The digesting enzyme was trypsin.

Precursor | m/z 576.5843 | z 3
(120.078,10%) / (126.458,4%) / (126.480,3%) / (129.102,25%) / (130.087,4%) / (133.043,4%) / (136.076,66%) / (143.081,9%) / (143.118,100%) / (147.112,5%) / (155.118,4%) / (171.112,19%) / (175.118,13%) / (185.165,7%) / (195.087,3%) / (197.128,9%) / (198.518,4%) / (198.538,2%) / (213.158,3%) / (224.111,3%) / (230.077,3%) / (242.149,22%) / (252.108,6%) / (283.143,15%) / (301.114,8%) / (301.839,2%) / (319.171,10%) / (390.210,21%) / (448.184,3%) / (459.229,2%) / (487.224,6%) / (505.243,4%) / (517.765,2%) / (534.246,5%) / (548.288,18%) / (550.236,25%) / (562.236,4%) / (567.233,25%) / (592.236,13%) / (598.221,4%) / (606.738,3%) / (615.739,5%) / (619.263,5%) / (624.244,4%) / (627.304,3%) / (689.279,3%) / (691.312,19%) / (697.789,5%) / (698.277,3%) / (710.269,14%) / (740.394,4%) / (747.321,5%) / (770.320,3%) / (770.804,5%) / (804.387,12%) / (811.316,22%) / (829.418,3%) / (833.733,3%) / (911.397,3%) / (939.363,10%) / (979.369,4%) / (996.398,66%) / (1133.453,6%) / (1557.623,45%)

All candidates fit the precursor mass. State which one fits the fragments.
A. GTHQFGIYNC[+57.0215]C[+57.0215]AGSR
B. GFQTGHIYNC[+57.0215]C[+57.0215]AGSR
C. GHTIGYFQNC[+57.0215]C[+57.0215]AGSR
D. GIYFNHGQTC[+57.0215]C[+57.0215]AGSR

D

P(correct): 0.99
Peak annotations: immonium F at 120.078; immonium C(cam) at 133.043; immonium Y at 136.076; a2+ at 143.118; b2+ at 171.112; y1+ at 175.118; int(HG) at 195.087; int(NH) at 252.108; y3+ at 319.171; y4+ at 390.210; y5+ at 550.236; int(YFNH) at 562.236; y10++ at 567.233; y11-NH3++ at 615.739; y11++ at 624.244; y12-NH3++ at 689.279; y12++ at 697.789; y6+ at 710.269; y13-H2O++ at 770.320; y13-NH3++ at 770.804; y7+ at 811.316; y8+ at 939.363; y9-NH3+ at 979.369; y9+ at 996.398; y10+ at 1133.453; y13+ at 1557.623